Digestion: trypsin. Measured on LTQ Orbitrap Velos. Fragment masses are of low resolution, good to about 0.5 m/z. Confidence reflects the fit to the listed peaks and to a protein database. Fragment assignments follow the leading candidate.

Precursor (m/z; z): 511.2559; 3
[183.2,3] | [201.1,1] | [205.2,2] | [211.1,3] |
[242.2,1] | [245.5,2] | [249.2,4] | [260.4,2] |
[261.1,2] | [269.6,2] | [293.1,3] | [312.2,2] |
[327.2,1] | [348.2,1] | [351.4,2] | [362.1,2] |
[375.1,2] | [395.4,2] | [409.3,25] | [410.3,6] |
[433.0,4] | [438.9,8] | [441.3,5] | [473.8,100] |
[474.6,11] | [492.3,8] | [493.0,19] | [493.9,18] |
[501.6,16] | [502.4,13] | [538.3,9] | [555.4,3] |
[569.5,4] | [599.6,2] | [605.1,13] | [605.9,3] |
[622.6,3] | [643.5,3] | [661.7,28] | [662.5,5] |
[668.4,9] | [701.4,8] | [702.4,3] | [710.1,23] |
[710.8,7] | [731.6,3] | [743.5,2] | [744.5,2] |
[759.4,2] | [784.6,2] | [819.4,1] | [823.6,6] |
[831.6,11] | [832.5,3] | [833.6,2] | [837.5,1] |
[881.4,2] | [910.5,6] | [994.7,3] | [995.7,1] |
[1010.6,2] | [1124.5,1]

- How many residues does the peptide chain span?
  The peptide is 13 residues long.

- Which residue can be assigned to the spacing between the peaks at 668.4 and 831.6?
  Observed 163.2, residue mass 163.1, matched to tyrosine (Y).

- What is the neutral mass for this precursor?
  1530.746 Da, found by subtracting 1.00728 from the m/z and multiplying the difference by 3.

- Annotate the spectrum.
  y12+++	473.8
y11++	661.7
y3+	409.3
y12++	710.1
y10++	605.1
b8+	831.6
b7+	668.4
y4+	538.3
y5+	701.4
y3+ M+1	410.3
y6++	433.0
y9++	569.5
b8+ M+1	832.5
y5+ M+1	702.4
a2+	183.2
b2+	211.1
b4+	395.4
y3++	205.2

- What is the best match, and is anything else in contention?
  IPLASGEYYEPHR
Confidence: secure, 99%
Lower-ranked matches: n/a

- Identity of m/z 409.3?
  What appears at m/z 409.3 is y3+, namely the last 3 residues (PHR), charge 1+.

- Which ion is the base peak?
  It is y12+++ at m/z 473.8: the last 12 residues (PLASGEYYEPHR), charge 3+.

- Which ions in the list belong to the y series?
  y3, y4, y5, y6, y9, y10, y11 and y12.

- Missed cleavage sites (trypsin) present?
  Zero.